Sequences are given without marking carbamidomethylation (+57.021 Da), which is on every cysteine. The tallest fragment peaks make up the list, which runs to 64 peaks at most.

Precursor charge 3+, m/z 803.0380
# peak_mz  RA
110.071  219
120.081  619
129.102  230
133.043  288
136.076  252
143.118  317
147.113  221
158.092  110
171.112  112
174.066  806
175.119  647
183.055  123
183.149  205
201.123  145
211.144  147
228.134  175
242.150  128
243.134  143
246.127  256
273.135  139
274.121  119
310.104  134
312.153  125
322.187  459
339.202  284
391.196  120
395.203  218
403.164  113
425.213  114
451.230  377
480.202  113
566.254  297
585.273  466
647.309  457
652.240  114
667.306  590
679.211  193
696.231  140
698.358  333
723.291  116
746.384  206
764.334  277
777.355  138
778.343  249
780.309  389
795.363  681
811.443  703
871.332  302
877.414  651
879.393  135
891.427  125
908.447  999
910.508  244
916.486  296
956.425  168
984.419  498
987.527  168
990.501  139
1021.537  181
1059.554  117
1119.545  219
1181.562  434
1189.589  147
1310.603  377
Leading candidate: VSAH[Oxidation]CADNLLECILQTDEFR, 40%; else something unlisted, 60%
Annotated peaks:
- 110.071: imm. H
- 120.081: imm. F
- 133.043: imm. C(cam)
- 158.092: y1-17
- 175.119: y1
- 228.134: internal NL
- 242.150: internal LQ
- 243.134: internal LE
- 246.127: internal CI-28
- 274.121: internal CI
- 322.187: y2
- 403.164: internal LEC
- 451.230: y3
- 566.254: y4
- 667.306: y5
- 777.355: y6-18
- 778.343: y6-17
- 795.363: y6
- 871.332: b8
- 891.427: y7-17
- 908.447: y7
- 956.425: a9
- 984.419: b9
- 1021.537: y8
- 1181.562: y9
- 1310.603: y10

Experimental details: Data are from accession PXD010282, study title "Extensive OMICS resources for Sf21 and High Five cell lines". The study's record names Spodoptera frugiperda and Trichoplusia ni. Sample details: strain: Sf21; material: cells; extract: tryptic peptides, high pH reversed-phase prefractionated; method: MaxQuant Andromeda peak list, HCD FTMS. Proteins were cut into peptides with trypsin. Charge deconvolution was applied to those fragments whose charge was readable.